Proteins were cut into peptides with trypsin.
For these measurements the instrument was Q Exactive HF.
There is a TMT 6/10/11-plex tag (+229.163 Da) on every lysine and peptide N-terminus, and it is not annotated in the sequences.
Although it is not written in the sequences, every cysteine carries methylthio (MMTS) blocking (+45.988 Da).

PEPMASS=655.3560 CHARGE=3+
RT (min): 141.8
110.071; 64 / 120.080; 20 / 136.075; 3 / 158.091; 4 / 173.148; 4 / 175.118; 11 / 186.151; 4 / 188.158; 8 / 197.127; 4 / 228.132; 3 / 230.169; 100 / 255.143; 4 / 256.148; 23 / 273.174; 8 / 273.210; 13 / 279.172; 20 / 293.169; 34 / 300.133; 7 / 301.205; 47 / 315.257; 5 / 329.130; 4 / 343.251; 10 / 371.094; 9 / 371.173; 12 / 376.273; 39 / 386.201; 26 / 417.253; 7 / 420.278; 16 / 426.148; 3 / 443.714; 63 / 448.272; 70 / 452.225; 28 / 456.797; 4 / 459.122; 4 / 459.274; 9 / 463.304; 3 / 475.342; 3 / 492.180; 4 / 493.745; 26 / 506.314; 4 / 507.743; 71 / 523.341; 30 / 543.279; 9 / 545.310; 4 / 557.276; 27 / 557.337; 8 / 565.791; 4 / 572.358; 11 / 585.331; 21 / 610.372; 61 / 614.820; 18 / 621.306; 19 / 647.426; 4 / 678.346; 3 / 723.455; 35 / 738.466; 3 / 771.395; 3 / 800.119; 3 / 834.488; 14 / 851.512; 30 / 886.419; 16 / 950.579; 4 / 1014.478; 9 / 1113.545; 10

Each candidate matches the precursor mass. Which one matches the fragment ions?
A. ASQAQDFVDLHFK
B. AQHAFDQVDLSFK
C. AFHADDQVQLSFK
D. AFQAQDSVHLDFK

The answer is C. Match counts for b and y ions: 3 for A, 6 for B, 19 for C and 4 for D.

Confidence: near certain
Matched peaks: intact tag at 230.169 | b7(2+) at 507.743 | b2 at 448.272 | Imm-H at 110.071 | b6(2+) at 443.714 | y3 at 610.372 | b1 at 301.205 | y1 at 376.273 | y4 at 723.455 | b3(2+) at 293.169 | y2 at 523.341 | y5 at 851.512 | b8(2+) at 557.276 | b5(2+) at 386.201 | b3 at 585.331 | Imm-F at 120.080 | b9(2+) at 621.306 | a2 at 420.278 | b6 at 886.419 | y5-NH3 at 834.488 | a1 at 273.210 | b8 at 1113.545 | b7 at 1014.478 | a3 at 557.337 | y5-H2O(2+) at 417.253 | y6 at 950.579 | y2-NH3 at 506.314 | b5 at 771.395 | internal QV at 228.132